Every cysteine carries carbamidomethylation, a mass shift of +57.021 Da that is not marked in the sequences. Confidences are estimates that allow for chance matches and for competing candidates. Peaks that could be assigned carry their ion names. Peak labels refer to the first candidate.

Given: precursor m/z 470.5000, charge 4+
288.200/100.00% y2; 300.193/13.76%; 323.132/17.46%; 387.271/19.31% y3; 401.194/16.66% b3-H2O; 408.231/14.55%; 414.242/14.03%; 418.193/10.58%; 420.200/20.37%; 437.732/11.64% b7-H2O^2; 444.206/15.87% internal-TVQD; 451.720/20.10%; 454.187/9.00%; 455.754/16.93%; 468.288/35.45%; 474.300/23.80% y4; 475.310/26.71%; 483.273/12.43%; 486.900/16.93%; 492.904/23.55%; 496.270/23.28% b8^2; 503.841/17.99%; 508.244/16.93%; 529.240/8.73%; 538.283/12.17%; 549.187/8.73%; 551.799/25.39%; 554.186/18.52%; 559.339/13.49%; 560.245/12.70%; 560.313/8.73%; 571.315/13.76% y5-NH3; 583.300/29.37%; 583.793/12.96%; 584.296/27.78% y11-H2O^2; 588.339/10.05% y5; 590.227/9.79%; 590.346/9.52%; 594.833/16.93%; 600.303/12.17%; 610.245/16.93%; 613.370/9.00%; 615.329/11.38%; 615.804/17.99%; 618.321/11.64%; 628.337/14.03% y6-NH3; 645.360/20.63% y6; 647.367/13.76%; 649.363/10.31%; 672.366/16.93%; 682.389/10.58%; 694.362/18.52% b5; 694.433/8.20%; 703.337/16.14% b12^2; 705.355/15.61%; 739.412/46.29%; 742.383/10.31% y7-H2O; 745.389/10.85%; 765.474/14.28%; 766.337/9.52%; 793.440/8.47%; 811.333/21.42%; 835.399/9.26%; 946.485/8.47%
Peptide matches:
1. RDFFKPTVQDGNSVLR (90%)
Formula: C83H131N25O25 | Monoisotopic mass: 1877.9748 Da | Precursor error: -2.1 ppm | Share of listed intensity explained: 31% | Bond coverage: 7 of 15 | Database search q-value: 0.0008 | From protein: 2-oxoglutarate-dependent ethylene/succinate-forming enzyme (CCNA_00200, A0A0H3C4P2) | Protein positions: 156-171 | Order taken from the database: R1-K5, P6-V8, Q9-D10, L15-R16

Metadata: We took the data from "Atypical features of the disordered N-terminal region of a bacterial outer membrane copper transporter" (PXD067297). In terms of species, the sample is from Caulobacter vibrioides NA1000. Proteolysis was carried out with trypsin. The mass spectrometer used for acquisition was timsTOF Pro.